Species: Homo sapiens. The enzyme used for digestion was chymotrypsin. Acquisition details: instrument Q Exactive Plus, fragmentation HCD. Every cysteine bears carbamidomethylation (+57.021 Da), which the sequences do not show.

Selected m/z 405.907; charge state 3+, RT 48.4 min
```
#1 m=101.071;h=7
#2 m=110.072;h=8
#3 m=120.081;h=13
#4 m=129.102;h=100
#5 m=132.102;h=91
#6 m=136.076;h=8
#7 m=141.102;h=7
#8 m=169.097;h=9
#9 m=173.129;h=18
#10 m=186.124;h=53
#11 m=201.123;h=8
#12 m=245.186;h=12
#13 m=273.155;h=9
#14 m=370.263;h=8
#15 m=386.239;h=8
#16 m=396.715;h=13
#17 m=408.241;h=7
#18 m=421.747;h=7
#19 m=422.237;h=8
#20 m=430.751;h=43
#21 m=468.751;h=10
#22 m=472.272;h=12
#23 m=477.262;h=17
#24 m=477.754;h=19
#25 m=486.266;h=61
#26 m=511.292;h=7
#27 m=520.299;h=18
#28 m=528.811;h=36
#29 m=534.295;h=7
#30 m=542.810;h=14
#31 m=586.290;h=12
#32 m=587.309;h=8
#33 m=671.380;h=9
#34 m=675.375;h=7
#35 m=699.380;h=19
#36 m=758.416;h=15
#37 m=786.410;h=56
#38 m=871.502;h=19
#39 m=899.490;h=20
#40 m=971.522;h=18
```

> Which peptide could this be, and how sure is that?
1. GKSLTERAQLL: 0.99

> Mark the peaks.
101.071 imm(Q) | 132.102 y1 | 169.097 b2-NH3 | 186.124 b2 | 245.186 y2 | 273.155 b3 | 386.239 b4 | 422.237 b8^2+ | 477.262 b9-H2O^2+ | 477.754 b9-NH3^2+ | 486.266 b9^2+ | 534.295 b10-NH3^2+ | 542.810 b10^2+ | 971.522 b9

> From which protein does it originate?
Phospholipid-transporting ATPase IA (ATP8A1, Q9Y2Q0), residues 1100 to 1110.